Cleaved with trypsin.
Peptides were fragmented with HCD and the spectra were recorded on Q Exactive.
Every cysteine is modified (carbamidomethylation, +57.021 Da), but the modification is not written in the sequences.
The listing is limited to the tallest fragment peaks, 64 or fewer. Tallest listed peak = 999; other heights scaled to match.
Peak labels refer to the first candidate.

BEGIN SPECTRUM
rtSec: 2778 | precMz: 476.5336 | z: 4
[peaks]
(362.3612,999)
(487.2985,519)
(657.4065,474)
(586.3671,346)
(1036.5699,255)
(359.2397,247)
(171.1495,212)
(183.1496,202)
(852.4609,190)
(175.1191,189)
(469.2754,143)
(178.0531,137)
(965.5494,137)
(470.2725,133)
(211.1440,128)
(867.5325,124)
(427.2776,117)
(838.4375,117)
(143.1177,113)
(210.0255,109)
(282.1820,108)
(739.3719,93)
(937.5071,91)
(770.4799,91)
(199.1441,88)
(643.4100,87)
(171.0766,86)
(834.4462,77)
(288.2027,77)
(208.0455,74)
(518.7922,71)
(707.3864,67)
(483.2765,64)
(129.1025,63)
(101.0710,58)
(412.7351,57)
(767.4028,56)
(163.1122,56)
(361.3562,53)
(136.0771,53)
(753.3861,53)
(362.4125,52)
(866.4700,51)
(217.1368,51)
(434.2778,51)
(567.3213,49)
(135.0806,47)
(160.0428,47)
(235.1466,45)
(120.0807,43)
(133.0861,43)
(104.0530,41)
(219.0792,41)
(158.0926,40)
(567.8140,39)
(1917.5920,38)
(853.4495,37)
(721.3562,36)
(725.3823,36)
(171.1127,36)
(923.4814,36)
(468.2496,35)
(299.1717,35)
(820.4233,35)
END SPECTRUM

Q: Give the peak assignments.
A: {"y1": 175.12, "y2": 288.20, "y3": 359.24, "y4": 487.30, "y5": 586.37, "y6": 657.41, "y7": 770.48, "y8": 867.53, "y8(2+)": 434.28, "b2": 199.14, "b7": 739.37, "b8": 852.46, "b9": 965.55, "b9(2+)": 483.28, "b10": 1036.57, "b10(2+)": 518.79, "b11(2+)": 567.32, "y1-NH3": 158.09, "y4-NH3": 470.27, "b7-H2O": 721.36, "b8-H2O": 834.45, "a2": 171.15, "AV-CO internal": 143.12, "AV internal": 171.11, "PI-CO internal": 183.15, "PI internal": 211.14, "LAP internal": 282.18, "AVQ internal": 299.17, "imm Q": 101.07}

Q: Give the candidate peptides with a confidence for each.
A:
- VVSQHSTILAPIAVQAIR (99%)

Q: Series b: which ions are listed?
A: b2, b7, b8, b9, b10 and b11.